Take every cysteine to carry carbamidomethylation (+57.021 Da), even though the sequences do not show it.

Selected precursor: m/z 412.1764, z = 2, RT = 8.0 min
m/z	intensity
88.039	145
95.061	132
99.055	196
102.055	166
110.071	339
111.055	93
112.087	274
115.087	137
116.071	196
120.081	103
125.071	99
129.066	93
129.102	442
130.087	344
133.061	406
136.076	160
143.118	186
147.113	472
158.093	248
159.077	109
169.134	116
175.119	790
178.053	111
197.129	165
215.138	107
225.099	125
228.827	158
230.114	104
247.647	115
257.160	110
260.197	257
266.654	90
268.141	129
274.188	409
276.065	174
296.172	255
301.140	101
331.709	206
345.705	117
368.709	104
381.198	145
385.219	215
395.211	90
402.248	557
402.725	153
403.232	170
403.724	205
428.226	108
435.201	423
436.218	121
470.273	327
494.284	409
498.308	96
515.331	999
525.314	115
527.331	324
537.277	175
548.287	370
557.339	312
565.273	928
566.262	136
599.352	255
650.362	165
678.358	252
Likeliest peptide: DCLGCAK, more likely than not
Peaks accounted for:
88.04	a1
129.10	y1-H2O
130.09	y1-NH3
147.11	y1
276.07	b2
435.20	y4
548.29	y5

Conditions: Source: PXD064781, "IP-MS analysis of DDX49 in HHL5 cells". Sample organism: Homo sapiens. Sample conditions: strain: HHL5; material: hepatocyte cell line cells; treatment: oleic acid/palmitic acid; time: 24 h; extract: anti-Flag immunoprecipitation, SDS-PAGE lane. The proteins had been digested by trypsin. Acquisition: HCD on Orbitrap Exploris 480.